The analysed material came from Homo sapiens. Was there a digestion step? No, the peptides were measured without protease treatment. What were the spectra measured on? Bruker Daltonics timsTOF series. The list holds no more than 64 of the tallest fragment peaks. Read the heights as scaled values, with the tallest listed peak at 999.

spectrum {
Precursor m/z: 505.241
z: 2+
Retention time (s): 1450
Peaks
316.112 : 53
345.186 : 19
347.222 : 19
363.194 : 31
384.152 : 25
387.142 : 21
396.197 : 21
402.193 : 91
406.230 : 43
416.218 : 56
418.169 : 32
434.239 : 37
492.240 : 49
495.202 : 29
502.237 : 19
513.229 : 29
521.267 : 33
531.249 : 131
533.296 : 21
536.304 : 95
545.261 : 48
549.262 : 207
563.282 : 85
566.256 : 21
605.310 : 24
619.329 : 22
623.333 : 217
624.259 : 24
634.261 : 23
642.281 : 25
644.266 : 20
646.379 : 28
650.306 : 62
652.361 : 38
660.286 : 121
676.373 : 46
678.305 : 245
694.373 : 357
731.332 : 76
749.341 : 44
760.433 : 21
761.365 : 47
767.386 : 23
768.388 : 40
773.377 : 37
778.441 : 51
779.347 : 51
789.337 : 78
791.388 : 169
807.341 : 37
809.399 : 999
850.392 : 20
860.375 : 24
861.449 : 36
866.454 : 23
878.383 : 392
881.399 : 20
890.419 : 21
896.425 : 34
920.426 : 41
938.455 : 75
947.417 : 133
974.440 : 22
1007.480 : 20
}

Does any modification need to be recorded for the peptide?
No, there is none to report.

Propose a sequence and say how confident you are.
  AEDASKFEL | secure

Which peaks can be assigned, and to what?
809.399 [y7] | 878.383 [b8] | 694.373 [y6] | 623.333 [y5] | 791.388 [y7-H2O] | 536.304 [y4] | 402.193 [int(DASK)] | 731.332 [b7-H2O] | 316.112 [b3] | 492.240 [int(SKFE)] | 749.341 [b7] | 920.426 [y8-H2O] | 434.239 [int(ASKF)] | 363.194 [int(SKF)] | 860.375 [b8-H2O] | 396.197 [y7-H2O^2+] | 850.392 [a8] | 345.186 [int(SKF-H2O)]
Probable co-eluting peptide: IEDGTFSKL (2+), giving 347.222 [y3] | 652.361 [y6] | 767.386 [y7] | 896.425 [y8]